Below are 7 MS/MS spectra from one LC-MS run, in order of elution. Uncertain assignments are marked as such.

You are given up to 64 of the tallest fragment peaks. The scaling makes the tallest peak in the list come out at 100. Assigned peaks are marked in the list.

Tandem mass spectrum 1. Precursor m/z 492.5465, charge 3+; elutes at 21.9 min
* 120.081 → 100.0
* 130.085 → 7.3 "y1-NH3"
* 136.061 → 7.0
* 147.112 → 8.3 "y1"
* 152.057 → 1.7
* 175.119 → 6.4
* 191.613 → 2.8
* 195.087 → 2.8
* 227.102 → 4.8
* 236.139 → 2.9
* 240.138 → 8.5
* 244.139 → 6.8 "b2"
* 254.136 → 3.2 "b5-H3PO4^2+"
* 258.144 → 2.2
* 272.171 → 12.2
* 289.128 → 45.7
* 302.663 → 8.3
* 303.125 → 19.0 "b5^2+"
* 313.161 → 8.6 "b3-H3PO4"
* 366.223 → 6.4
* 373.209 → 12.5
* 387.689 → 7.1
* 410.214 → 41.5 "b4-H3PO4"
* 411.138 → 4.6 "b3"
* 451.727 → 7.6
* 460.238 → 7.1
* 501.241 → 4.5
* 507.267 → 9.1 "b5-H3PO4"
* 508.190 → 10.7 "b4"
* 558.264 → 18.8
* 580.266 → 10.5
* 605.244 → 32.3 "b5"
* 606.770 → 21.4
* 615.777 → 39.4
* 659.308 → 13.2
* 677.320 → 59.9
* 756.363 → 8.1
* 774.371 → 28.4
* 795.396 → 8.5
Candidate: SRS[Phospho]PPTSELM[Oxidation]M[Oxidation]K - fairly high, 85%
Error: -1.4 ppm; Bonds covered: 5 of 11; Taxon: Homo sapiens

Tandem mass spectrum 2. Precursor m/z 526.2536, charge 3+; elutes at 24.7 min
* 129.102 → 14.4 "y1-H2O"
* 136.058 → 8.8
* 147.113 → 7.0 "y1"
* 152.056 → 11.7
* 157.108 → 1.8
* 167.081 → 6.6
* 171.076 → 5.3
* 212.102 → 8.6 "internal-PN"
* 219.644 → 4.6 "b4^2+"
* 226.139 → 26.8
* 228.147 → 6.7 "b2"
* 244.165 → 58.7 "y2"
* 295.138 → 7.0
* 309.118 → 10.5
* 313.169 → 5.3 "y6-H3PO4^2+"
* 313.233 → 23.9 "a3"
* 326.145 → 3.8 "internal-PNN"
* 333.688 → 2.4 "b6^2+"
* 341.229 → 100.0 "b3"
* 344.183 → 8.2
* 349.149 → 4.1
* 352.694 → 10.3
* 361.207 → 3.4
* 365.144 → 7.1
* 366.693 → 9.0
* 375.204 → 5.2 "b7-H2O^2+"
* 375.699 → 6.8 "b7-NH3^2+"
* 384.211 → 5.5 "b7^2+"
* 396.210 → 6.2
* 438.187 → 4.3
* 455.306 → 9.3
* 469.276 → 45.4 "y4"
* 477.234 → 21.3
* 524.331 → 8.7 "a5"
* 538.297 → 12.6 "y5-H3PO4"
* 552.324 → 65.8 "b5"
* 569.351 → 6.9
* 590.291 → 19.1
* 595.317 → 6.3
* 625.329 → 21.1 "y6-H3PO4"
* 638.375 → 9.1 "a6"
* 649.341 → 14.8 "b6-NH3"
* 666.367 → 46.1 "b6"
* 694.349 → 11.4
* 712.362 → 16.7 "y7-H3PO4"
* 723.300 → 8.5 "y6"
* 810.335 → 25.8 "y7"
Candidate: RALPNNTSSS[Phospho]PQPK - fairly high, 95%
Error: -1.1 ppm; Bonds covered: 10 of 13; Taxon: Homo sapiens

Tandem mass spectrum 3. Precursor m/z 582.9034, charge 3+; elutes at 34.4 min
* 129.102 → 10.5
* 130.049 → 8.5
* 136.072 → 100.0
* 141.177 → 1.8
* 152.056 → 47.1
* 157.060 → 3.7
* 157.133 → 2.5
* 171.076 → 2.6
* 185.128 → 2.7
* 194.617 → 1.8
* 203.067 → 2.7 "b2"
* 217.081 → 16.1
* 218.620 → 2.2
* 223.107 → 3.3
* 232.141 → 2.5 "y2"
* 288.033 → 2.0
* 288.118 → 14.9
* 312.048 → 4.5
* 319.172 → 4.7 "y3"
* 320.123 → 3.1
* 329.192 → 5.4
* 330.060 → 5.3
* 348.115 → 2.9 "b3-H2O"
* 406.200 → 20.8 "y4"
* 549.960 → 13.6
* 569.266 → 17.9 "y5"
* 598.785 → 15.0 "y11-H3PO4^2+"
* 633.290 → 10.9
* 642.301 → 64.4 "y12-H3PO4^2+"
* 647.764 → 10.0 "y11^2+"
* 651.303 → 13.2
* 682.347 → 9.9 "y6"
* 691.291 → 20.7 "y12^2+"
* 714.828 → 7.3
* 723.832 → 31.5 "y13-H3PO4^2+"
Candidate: DSYSSSRS[Phospho]DLYSSGR - very low, 35%; DSYSSS[Phospho]RSDLYSSGR - very low, 35%; DSYSS[Phospho]SRSDLYSSGR - very low, 25%
The peaks do not settle the modification site.
Taxon: Homo sapiens

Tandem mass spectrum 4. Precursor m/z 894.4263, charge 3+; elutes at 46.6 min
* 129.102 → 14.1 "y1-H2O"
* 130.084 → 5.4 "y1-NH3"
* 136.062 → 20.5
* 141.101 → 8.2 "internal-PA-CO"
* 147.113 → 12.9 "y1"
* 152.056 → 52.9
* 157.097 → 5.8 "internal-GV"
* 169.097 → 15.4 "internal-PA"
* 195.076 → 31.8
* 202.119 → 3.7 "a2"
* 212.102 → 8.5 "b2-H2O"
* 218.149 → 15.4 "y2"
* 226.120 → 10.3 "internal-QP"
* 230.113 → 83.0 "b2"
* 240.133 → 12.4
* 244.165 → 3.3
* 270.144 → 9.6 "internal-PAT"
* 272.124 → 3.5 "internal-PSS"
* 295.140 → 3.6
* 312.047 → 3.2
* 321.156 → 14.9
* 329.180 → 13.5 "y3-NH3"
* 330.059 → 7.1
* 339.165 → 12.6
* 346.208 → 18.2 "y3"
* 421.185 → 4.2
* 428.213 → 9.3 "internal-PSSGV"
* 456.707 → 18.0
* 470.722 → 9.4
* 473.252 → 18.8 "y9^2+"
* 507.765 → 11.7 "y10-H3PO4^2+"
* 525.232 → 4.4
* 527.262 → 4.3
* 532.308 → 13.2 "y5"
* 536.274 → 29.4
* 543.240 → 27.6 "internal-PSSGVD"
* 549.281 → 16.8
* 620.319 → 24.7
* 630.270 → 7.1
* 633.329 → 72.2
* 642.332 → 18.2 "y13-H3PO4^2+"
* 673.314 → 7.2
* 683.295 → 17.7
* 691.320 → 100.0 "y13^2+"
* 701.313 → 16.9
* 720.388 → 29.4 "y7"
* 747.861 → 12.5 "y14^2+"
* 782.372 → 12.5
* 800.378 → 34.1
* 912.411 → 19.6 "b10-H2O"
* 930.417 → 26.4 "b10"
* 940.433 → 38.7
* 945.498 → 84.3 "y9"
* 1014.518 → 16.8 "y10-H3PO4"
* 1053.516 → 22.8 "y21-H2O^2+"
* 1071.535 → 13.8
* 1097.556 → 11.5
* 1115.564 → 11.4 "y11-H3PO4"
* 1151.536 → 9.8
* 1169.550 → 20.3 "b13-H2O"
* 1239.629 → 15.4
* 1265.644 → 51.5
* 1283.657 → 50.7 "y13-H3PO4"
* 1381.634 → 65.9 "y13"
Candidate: TQPSSGVDSAVGTLPATS[Phospho]PQSTSVQAK - fairly high, 90%
Error: -0.8 ppm; Bonds covered: 10 of 26; Taxon: Homo sapiens

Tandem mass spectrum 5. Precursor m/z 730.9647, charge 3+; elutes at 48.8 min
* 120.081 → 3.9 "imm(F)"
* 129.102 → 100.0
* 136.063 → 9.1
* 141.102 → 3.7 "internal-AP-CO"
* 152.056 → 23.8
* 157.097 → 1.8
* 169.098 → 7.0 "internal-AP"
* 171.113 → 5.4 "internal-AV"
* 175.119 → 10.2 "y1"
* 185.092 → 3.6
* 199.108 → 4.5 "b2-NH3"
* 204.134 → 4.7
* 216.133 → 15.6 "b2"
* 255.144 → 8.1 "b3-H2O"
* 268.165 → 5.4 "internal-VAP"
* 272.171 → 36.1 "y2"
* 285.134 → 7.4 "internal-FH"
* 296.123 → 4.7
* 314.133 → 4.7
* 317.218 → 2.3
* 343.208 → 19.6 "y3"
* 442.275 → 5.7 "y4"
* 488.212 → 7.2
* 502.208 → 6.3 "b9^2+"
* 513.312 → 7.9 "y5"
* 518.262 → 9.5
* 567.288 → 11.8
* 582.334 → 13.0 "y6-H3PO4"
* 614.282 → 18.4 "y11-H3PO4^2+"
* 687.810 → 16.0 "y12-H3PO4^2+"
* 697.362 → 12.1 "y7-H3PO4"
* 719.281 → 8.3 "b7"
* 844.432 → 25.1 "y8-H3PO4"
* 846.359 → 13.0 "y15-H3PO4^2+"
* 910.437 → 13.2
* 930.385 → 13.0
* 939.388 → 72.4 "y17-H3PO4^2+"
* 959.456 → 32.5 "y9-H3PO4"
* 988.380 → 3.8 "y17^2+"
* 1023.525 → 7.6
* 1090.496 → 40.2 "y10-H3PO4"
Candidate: SKGESDDFHMDFDS[Phospho]AVAPR - high, 99%
Error: -0.1 ppm; Bonds covered: 8 of 18; Taxon: Homo sapiens

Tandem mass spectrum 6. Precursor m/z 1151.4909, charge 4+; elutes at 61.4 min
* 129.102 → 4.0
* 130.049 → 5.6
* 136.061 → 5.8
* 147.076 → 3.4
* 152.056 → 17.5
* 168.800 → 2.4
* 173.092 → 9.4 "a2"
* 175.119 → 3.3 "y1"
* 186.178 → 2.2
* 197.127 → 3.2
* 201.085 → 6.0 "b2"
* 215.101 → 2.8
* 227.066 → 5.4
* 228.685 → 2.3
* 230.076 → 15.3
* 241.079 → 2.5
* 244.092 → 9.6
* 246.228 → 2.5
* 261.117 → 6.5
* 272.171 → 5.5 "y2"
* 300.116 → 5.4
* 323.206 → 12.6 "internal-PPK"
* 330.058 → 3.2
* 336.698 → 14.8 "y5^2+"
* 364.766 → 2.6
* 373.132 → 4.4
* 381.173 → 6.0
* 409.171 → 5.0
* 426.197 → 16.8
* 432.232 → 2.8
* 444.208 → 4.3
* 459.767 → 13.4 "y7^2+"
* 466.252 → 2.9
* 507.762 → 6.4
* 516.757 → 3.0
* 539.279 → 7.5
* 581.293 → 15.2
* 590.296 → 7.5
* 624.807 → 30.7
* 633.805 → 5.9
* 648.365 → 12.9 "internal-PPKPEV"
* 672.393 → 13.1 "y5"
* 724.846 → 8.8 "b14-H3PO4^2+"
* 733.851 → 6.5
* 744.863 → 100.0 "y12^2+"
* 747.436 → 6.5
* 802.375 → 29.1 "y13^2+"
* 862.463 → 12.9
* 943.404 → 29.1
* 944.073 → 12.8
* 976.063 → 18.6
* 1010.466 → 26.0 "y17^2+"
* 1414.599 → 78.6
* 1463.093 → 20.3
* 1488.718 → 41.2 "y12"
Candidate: AEPPKPEVVDS[Phospho]TESIPVS[Phospho]DEDSDAMVDDPNDEDFVPFRPR - very low, 10%; AEPPKPEVVDS[Phospho]TESIPVSDEDS[Phospho]DAMVDDPNDEDFVPFRPR - very low, 10%; AEPPKPEVVDSTES[Phospho]IPVS[Phospho]DEDSDAMVDDPNDEDFVPFRPR - very low, 10%; AEPPKPEVVDSTES[Phospho]IPVSDEDS[Phospho]DAMVDDPNDEDFVPFRPR - very low, 5%
The peaks do not settle the modification site.

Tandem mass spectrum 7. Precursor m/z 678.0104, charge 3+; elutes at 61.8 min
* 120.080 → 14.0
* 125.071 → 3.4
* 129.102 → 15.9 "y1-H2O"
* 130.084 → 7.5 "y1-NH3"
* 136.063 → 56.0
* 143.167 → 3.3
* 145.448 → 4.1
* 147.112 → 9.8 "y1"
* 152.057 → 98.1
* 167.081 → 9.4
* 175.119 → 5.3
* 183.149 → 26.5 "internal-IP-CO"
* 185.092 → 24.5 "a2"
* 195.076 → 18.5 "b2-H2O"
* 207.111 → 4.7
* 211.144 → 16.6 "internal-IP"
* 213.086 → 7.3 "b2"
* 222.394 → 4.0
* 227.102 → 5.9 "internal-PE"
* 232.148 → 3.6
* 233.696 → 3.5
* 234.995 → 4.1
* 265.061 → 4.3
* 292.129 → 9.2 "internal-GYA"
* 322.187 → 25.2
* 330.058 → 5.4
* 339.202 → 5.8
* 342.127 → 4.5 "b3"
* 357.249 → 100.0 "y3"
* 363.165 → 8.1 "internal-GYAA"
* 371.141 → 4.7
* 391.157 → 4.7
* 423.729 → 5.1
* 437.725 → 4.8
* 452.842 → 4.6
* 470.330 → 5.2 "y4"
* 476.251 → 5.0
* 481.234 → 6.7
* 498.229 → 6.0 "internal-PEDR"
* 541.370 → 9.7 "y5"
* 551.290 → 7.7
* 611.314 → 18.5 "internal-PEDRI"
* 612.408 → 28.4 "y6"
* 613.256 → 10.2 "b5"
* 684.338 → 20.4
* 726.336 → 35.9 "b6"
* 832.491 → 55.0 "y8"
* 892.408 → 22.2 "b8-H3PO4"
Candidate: DPEDRIPS[Phospho]PLGYAAIPIK - high, 99%
Error: +0.8 ppm; Bonds covered: 10 of 17; Taxon: Homo sapiens

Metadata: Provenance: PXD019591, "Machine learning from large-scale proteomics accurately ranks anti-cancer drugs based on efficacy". Sample from Homo sapiens. The sample: material: cancer cell line. Proteolytic enzyme: trypsin. The measurements were made on Q Exactive Plus.